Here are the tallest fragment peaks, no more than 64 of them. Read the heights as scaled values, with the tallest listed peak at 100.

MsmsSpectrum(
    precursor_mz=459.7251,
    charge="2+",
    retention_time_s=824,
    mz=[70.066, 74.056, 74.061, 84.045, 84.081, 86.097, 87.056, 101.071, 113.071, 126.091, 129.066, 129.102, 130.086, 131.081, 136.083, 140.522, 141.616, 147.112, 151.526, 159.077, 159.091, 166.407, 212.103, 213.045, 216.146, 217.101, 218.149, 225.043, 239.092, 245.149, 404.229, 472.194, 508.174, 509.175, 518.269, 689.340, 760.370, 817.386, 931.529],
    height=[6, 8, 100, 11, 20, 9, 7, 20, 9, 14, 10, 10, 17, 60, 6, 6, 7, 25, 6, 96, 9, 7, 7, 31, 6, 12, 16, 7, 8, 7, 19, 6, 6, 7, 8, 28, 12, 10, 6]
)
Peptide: TGAGNNWAK, probability 0.99
Calculated mass: 917.4355 Da
Error: +0.1 ppm
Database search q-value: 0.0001
Protein: Tubulin beta-6 chain (TUBB6, Q9BUF5)
Position in protein: 95-103
Taxon: Homo sapiens
Precursor neutral mass: 917.436 Da
Termini: one end was not made by the enzyme
Fragment matches:
* 74.061 = a1
* 84.081 = immonium K-NH3
* 87.056 = immonium N
* 101.071 = internal-GA-CO
* 129.066 = internal-GA
* 129.102 = y1-H2O
* 130.086 = y1-NH3
* 131.081 = a2
* 147.112 = y1
* 159.077 = b2
* 159.091 = immonium W
* 212.103 = b3-H2O
* 218.149 = y2
* 404.229 = y3
* 472.194 = internal-GNNW
* 518.269 = y4
* 689.340 = y6
* 760.370 = y7
* 817.386 = y8

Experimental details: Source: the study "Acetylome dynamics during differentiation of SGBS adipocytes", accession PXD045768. Sample organism: Homo sapiens. Conditions of this sample: strain: SGBS; material: differentiating adipocytes (cells); treatment: adipogenic differentiation; extract: acetyl-lysine immunoaffinity enriched peptides. enzyme=trypsin. The mass spectrometer used for acquisition was Q Exactive HF.